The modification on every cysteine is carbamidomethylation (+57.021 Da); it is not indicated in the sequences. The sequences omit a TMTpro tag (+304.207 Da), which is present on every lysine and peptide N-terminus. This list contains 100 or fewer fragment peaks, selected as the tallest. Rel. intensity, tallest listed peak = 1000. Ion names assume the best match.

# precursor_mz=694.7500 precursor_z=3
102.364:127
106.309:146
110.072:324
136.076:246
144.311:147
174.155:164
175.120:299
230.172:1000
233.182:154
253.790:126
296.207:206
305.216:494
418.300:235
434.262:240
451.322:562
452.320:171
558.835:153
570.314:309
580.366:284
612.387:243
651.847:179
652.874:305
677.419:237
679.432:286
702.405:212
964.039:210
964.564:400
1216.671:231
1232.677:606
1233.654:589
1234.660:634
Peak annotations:
| m/z | ion |
|---|---|
| 451.322 | y1+ |
| 580.366 | y2+ |
| 679.432 | y3+ |
| 1216.671 | y8+ |
| 434.262 | b1+ |
| 558.835 | b4++ |
| 652.874 | b6++ |
| 702.405 | b7++ |
| 136.076 | imm(Y) |
| 305.216 | tag ion |
Interpretation: EKYSTSVVEK - almost certain
Mods: only the fixed ones
Calculated mass: 2081.2190 Da
Precursor mass error: +4.4 ppm
Explained intensity: 32%
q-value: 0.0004
Protein's organism: Mus musculus

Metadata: The origin of the sample is Mus musculus. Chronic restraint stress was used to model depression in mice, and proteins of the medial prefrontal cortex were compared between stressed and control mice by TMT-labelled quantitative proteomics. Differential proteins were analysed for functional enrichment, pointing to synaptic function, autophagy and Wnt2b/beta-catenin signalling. Protease: trypsin. Data were collected on Orbitrap Fusion Lumos.